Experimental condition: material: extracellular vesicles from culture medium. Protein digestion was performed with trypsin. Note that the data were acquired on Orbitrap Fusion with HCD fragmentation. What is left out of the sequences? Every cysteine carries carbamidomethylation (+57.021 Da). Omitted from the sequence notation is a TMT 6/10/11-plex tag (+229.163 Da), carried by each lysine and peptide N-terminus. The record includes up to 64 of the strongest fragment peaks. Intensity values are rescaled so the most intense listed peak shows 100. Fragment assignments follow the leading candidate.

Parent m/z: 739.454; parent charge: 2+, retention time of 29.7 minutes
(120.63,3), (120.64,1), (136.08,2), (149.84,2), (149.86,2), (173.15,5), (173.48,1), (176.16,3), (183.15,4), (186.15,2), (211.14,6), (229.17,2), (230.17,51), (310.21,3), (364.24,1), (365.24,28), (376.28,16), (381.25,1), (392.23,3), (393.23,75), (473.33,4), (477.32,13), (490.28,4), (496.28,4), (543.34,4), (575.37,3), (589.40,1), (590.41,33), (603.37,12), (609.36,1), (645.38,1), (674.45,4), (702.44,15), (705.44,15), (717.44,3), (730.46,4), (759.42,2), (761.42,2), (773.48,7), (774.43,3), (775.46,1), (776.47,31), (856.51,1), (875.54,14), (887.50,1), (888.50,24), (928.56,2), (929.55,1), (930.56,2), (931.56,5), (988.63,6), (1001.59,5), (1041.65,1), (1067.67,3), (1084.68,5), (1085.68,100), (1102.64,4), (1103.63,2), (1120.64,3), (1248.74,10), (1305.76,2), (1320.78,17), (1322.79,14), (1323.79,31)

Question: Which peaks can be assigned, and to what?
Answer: [(136.08, "imm Y"), (183.15, "internal PL-CO"), (211.14, "internal PL"), (230.17, "cleaved tag"), (310.21, "internal PLV"), (365.24, "a1"), (376.28, "y1"), (381.25, "internal PLVA"), (393.23, "b1"), (477.32, "y2"), (490.28, "b2"), (496.28, "internal PLVAD"), (543.34, "y8 2+"), (575.37, "a3"), (590.41, "y3"), (603.37, "b3"), (609.36, "internal PLVADL"), (702.44, "b4"), (705.44, "y4"), (773.48, "b5"), (776.47, "y5"), (875.54, "y6"), (888.50, "b6"), (988.63, "y7"), (1001.59, "b7"), (1067.67, "y8-H2O"), (1085.68, "y8"), (1102.64, "b8")]

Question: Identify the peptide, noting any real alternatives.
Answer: {"YPLVADLTK": 0.99}

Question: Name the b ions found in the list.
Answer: b1, b2, b3, b4, b5, b6, b7 and b8.

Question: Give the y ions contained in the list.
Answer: y1, y2, y3, y4, y5, y6, y7 and y8.

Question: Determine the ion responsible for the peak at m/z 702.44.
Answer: What appears at m/z 702.44 is b4, namely the first 4 residues (YPLV), charge 1+.

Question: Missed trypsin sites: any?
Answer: No site was missed.